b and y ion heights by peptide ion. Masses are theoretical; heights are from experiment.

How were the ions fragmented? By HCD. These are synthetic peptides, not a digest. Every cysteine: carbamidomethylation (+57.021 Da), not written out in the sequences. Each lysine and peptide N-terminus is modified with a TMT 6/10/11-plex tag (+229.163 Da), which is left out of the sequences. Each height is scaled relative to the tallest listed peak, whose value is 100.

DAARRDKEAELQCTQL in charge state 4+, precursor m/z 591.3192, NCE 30
132.10 44 y1
260.16 24 y2
305.51 8 b6+++
345.20 32 b1
361.21 4 y3
400.24 12 b5++
457.75 8 b6++
467.61 20 b8+++
491.28 8 b9+++
534.30 44 b10+++
571.99 32 b11+++
614.68 100 b12+++
668.02 20 b13+++
673.36 24 y15+++
701.71 52 b14+++
744.39 88 b15+++
921.52 4 b12++

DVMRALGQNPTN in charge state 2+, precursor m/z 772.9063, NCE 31
133.06 8 y1
234.11 15 y2
331.16 77 y3
345.20 35 b1
444.27 18 b2
445.20 15 y4
458.27 5 b6++
486.78 5 b7++
550.81 23 b8++
575.31 5 b3
607.83 90 b9++
630.28 4 y6
656.36 40 b10++
706.88 100 b11++
731.41 9 b4
743.37 6 y7
802.44 7 b5
814.41 3 y8
915.53 12 b6
972.55 4 b7
1100.61 11 b8
1200.62 10 y11
1214.65 34 b9

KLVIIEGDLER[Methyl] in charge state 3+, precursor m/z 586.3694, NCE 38
189.13 55 y1
294.22 26 b1++
318.18 2 y2
350.76 55 b2++
400.29 100 b3++
431.26 43 y3
456.84 57 b4++
513.38 23 b5++
546.29 2 y4
577.90 19 b6++
603.31 21 y5
606.41 6 b7++
663.92 57 b8++
700.51 4 b2
720.47 6 b9++
732.35 18 y6
784.99 6 b10++
799.58 5 b3
845.44 18 y7
912.66 3 b4
958.52 17 y8
1057.59 6 y9
1170.67 5 y10
1326.84 1 b8

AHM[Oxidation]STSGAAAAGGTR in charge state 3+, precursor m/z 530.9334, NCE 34
175.12 15 y1
219.64 18 b2++
293.15 56 b3++
336.67 41 b4++
387.19 14 b5++
390.21 55 y4
430.71 13 b6++
438.27 73 b2
459.22 62 b7++
461.25 68 y5
494.74 66 b8++
530.26 42 b9++
532.28 86 y6
603.32 86 y7
674.36 35 y8
731.38 81 y9
818.41 100 y10
919.46 22 y11
1006.49 21 y12

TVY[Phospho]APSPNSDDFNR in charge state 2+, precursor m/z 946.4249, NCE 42
175.12 48 y1
289.16 10 y2
331.22 83 b1
430.29 57 b2
436.23 100 y3
482.71 1 y8++
551.26 59 y4
666.28 5 y5
673.32 33 b3
744.35 15 b4
753.32 6 y6
841.41 2 b5
867.36 3 y7
928.44 4 b6
964.41 18 y8
1051.44 4 y9
1148.50 20 y10
1219.53 6 y11
1462.56 1 y12

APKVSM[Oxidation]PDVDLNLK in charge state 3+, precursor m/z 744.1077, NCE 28
301.21 67 b1
376.28 67 y1
471.31 67 b5++
489.36 33 y2
544.83 100 b6++
603.40 67 y3
650.87 100 b8++
700.40 33 b9++
716.49 100 y4
757.92 100 b10++
831.51 67 y5
930.58 67 y6
965.56 33 y13++
1142.66 33 y8

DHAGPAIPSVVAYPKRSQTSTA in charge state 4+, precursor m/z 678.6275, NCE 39
191.10 2 y2
241.63 24 b2++
305.66 100 b4++
345.20 27 b1
354.19 44 b5++
389.71 69 b6++
446.25 3 b7++
482.26 42 b2
553.29 27 b3
602.85 11 y9++
610.31 85 b4
684.38 8 y10++
707.37 5 b5
719.90 15 y11++
720.41 11 y19+++
769.43 16 y12++
778.40 22 b6
818.96 11 y13++
862.48 17 y14++
891.49 6 b7
911.01 38 y15++
967.55 2 y16++
1204.68 11 y9
1367.75 4 y10
1438.79 4 y11
1537.85 2 y12

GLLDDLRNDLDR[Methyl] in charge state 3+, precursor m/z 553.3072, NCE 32
189.13 12 y1
400.28 2 b2
417.25 6 y3
458.25 100 y7++
506.80 1 b7++
513.36 2 b3
515.77 12 y8++
621.34 6 b9++
628.39 9 b4
646.32 3 y5
735.39 9 b11++
743.41 41 b5

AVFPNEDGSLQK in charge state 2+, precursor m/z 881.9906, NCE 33
301.21 62 b1
376.28 32 y1
400.28 100 b2
504.33 20 y2
547.34 88 b3
608.82 8 y9++
617.42 8 y3
644.40 1 b4
682.36 6 y10++
704.45 4 y4
758.44 3 b5
761.47 44 y5
876.50 10 y6
887.48 5 b6
1002.51 16 b7
1005.54 5 y7
1059.53 3 b8
1119.58 4 y8
1146.56 3 b9
1216.64 38 y9
1259.65 2 b10
1363.71 13 y10
1387.71 2 b11
1462.77 4 y11

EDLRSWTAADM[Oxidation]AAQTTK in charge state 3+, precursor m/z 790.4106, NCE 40
359.21 12 b1
372.22 10 b4++
376.28 70 y1
415.73 5 b5++
474.24 66 b2
477.32 42 y2
508.77 4 b6++
559.30 7 b7++
578.37 41 y3
587.32 8 b3
594.81 12 b8++
630.33 12 b9++
687.85 100 b10++
706.43 22 y4
743.42 3 b4
761.36 5 b11++
777.47 23 y5
830.46 4 b5
848.50 12 y6
1117.58 6 b7
1188.62 4 b8
1374.69 6 b10